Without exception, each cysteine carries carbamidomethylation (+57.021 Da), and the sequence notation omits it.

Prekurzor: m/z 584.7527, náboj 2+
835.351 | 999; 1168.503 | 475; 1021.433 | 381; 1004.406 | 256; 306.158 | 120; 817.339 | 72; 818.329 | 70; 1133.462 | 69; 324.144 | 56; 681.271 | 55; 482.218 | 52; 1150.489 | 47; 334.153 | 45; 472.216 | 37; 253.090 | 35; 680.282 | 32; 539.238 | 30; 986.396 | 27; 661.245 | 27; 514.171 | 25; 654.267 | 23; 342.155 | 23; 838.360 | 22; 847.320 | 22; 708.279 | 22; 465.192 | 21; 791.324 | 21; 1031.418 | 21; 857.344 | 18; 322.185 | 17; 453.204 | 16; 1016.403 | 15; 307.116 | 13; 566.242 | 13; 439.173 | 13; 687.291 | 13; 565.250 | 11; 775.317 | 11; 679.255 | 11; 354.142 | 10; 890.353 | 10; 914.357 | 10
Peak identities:
  835.35 y6
  1168.50 parent
  1021.43 y7
  1004.41 y7-NH3
  306.16 a2
  817.34 y6-H2O
  818.33 y6-NH3
  324.14 internal WH
  681.27 y5-NH3
  482.22 y3
  334.15 b2
  680.28 y5-H2O
  514.17 internal HDTC
  847.32 b6
  465.19 y3-NH3
  322.19 y2
  453.20 b3-H2O
  566.24 y4-NH3
  439.17 internal WHD
  687.29 b5
  565.25 y4-H2O
  354.14 internal HDT
Putative IDs: {"FWHDTCFR": "confident, 98%"}
Mods: only the fixed ones; Theoretical neutral mass: 1167.4920 Da; Mass error: -1.0 ppm; Share of listed intensity explained: 85%; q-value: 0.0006; Protein: Four and a half LIM domains protein 1 (FHL1, Q13642); Position in protein: 60-67; Protein's organism: Homo sapiens

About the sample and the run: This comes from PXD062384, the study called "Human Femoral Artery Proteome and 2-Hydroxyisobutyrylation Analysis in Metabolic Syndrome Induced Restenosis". Source organism: Homo sapiens. Protease for the digest: trypsin. Mass spectrometer: timsTOF Pro. Where isotope peaks gave a fragment's charge, it was converted to its singly charged m/z.